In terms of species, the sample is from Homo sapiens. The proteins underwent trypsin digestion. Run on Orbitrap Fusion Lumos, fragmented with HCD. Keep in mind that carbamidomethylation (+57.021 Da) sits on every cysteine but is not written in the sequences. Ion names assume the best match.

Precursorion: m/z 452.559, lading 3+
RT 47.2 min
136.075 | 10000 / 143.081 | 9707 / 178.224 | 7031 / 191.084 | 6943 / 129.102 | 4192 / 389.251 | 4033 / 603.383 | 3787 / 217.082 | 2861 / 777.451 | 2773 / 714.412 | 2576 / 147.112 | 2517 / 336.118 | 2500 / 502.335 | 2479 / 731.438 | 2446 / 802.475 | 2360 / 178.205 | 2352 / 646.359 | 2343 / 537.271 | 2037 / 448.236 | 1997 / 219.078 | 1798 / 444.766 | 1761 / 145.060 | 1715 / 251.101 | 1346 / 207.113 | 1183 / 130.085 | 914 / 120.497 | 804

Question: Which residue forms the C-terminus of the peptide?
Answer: That is lysine (K).

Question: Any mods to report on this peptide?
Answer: Yes (a diglycine remnant of ubiquitin on K10).

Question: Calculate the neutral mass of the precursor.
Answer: The expression (m/z − 1.00728) × 3 evaluates to 1354.655 Da.

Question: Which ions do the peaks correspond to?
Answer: y1-H2O at 129.10, y1-NH3 at 130.09, immonium Y at 136.08, y1 at 147.11, a2 at 191.08, b2 at 219.08, internal GDY at 336.12, y2 at 389.25, y3 at 502.34, y4 at 603.38, y5-NH3 at 714.41, y5 at 731.44, y6 at 802.48

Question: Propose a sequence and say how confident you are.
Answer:
#1 SMGDYAQTLK[GG]K, 99%

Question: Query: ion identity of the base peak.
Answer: At m/z 136.075: immonium Y, corresponding to the immonium ion of tyrosine.

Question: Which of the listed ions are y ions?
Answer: y1, y2, y3, y4, y5 and y6.

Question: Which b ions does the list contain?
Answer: b2.

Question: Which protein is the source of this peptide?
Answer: Transmembrane protein 209 (TMEM209, Q96SK2), residues 278 to 288.